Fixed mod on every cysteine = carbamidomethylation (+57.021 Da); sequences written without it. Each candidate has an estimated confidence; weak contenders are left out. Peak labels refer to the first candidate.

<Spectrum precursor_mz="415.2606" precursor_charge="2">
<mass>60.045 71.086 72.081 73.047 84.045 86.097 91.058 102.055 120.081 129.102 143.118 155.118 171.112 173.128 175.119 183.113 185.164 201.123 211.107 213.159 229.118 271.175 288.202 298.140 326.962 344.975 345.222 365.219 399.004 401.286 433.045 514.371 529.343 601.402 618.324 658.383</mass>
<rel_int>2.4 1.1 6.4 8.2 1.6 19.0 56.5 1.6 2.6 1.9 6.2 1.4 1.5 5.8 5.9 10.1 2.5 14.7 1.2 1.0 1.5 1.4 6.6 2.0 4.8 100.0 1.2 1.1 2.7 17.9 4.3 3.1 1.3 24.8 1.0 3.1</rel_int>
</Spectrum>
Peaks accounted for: 175.119 (y1), 288.202 (y2), 401.286 (y3), 514.371 (y4), 601.402 (y5), 229.118 (b2), 271.175 (y2-NH3), 211.107 (b2-H2O), 298.140 (b3-H2O), 102.055 (a1), 201.123 (a2), 60.045 (Imm-S), 72.081 (Imm-V), 84.045 (Imm-E-H2O), 86.097 (Imm-L/I)
ID: EVSLLLR
Posterior probability: 99%
PTMs: none
Calculated monoisotopic mass: 828.5069 Da
Stretches of unproven order: E1-V2

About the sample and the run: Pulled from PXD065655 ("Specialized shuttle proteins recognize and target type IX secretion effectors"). Taxonomy: Flavobacterium johnsoniae. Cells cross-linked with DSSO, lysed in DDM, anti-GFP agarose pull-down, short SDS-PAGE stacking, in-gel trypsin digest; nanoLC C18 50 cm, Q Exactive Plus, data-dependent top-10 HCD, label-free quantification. Sample conditions: strain: CJ1827 (streptomycin-resistant derivative of ATCC 17061); material: cell lysate; medium: Casitone Yeast Extract (CYE); extract: anti-GFP co-immunoprecipitation after DSSO cross-linking. Protein digestion was performed with trypsin. The instrument used was Q Exactive Plus. Note that fragments of known charge are reported as if singly charged.